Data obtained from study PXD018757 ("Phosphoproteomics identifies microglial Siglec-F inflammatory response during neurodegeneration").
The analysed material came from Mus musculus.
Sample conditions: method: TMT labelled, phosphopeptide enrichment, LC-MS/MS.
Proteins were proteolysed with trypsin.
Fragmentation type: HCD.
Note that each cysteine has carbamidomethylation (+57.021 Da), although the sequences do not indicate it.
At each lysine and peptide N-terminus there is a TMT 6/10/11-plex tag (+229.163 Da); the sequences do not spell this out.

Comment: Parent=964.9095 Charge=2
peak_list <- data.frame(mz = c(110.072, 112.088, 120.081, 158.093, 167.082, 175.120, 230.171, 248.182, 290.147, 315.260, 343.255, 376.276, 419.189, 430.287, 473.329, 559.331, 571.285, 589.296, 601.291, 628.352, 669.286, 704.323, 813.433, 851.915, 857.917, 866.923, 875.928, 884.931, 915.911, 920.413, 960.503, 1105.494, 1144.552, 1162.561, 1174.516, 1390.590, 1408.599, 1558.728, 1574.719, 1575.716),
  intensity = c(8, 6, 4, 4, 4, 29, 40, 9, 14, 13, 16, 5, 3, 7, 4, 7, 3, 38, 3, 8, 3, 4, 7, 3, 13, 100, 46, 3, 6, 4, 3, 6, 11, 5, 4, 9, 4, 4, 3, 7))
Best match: ISES[+79.9663]GQFS[+79.9663]DGLEDR
ID confidence: 0.99
PTMs: phosphorylation on S4 and phosphorylation on S8
Chemical formula: C71[13C]4H120N19[15N]O35P2
Calculated monoisotopic mass: 1927.7805 Da
Share of listed intensity explained: 47%
Backbone bonds with an ion: 8 of 13
Source protein: Transmembrane protein 163 (Tmem163, Q8C996)
Location: 53-66
Neutral mass: 1927.804 Da
Assignments: y1 (175.120) | y2 (290.147) | y3 (419.189) | y5 (589.296) | y6 (704.323) | b1 (343.255) | b2 (430.287) | b3 (559.331) | y1-NH3 (158.093) | y5-H2O (571.285) | y8-H3PO4 (920.413) | y10-H3PO4 (1105.494) | b4-H3PO4 (628.352) | b6-H3PO4 (813.433) | b7-H3PO4 (960.503) | a1 (315.260) | precursor-H3PO4++ (915.911) | imm. R-NH3 (112.088) | imm. F (120.081) | whole tag (230.171)